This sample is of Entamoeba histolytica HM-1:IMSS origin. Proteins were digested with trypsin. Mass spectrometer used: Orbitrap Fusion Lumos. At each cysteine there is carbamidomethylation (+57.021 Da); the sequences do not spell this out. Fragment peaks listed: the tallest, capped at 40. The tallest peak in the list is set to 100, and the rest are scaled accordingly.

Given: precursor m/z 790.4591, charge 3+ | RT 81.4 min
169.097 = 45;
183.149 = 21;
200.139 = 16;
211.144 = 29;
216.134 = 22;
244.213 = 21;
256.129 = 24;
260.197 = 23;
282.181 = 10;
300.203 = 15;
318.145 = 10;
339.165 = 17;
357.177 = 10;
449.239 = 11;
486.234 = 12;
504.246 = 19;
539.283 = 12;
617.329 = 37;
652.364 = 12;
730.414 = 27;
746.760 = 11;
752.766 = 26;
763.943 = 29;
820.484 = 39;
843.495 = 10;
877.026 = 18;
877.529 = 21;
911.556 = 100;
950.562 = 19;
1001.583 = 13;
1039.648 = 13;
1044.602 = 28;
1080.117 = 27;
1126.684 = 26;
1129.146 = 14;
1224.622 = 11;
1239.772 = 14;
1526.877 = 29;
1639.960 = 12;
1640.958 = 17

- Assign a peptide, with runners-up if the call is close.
  1. IPASTFIIGTELSKPELAQIIK (confident)

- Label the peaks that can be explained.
  y8 911.556; internal PA 169.097; y15 2+ 820.484; b6 617.329; y14 1526.877; b2 211.144; y14 2+ 763.943; y19 2+ 1044.602; b7 730.414; y20 2+ 1080.117; y21 3+ 752.766; y10 1126.684; internal PAS 256.129; y2 260.197; internal SK 216.134; y16 2+ 13C 877.529; a2 183.149; y17 2+ 950.562; internal PASTF 504.246; y16 2+ 877.026; y15 13C 1640.958; y11 1239.772; y9 1039.648; internal PELAQI 652.364; internal PELAQ 539.283; y15 1639.960; internal STFI 449.239; b8 843.495; internal PAST 357.177; b3 282.181